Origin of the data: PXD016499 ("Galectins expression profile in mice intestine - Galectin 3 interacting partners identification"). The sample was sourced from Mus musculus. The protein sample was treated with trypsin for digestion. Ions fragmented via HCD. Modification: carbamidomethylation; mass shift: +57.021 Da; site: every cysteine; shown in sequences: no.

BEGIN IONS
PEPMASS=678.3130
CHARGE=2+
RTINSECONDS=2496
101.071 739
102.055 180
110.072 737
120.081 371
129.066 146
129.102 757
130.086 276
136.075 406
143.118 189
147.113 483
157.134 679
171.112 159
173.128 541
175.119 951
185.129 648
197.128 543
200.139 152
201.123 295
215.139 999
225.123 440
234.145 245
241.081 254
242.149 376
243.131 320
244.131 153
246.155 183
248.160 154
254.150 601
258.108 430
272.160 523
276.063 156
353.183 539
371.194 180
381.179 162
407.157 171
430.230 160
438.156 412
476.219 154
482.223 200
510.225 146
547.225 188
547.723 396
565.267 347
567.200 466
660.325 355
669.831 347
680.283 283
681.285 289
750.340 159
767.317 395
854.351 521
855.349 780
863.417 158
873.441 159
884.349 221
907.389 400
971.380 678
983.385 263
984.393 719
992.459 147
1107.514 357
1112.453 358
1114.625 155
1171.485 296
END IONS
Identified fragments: y1 (147.113) | y3 (381.179) | y4 (510.225) | y7 (884.349) | y8 (971.380) | y10 (1171.485) | b2 (185.129) | b3 (272.160) | y1-H2O (129.102) | y1-NH3 (130.086) | b3-H2O (254.150) | a2 (157.134) | E immonium (102.055)
Candidate sequences:
  IASISDVCESM(ox)K: near certain, 99%
Elemental formula: C54H94N14O22S2 | Theoretical neutral mass: 1354.6109 Da | Mass error: +0.4 ppm | Matched intensity: 24% | Bonds covered: 7 of 11 | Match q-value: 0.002 | From protein: Hepatocyte nuclear factor 4-gamma (Hnf4g, Q9WUU6) | Species: Mus musculus | Order taken from the database: I1-A2, D6-C8, S10-M11